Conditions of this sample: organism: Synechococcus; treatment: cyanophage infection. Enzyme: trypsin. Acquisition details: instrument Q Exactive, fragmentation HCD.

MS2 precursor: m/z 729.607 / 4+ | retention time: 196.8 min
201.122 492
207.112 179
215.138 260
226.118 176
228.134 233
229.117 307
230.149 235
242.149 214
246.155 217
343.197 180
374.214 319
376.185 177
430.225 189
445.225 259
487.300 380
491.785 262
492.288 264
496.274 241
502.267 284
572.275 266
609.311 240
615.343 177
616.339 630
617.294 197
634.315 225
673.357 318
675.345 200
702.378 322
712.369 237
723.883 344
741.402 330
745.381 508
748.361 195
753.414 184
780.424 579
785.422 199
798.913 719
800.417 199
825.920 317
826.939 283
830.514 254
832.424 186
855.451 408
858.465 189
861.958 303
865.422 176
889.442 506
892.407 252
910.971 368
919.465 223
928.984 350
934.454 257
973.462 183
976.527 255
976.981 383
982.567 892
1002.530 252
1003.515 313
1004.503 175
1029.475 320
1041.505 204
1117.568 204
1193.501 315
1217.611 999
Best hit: DKVSGFNSGADDYLTKPFDLEELQAR (confidence 0.99)
Modifications: none; Elemental formula: C128H195N33O45; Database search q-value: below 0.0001; Neutral mass: 2914.399 Da; Order not shown by the fragments: D1-V3, G5-F6, S8-G9, P17-D19, A25-R26
Annotated peaks: [(1217.611, "y10"), (616.339, "y5"), (780.424, "y13++"), (745.381, "y6"), (201.122, "int DL-CO"), (976.981, "y16++"), (487.300, "y4"), (723.883, "y12++"), (1029.475, "b19++"), (374.214, "y3"), (673.357, "y11++"), (1193.501, "b12"), (229.117, "int DL"), (861.958, "y14++"), (215.138, "int LT"), (892.407, "b9"), (609.311, "y10++"), (230.149, "int TK"), (634.315, "b6"), (919.465, "y15++"), (246.155, "y2"), (242.149, "int LQ"), (617.294, "b6-NH3"), (748.361, "b7"), (430.225, "b4"), (858.465, "y7"), (343.197, "b3"), (376.185, "int FDL"), (226.118, "b2-H2O")]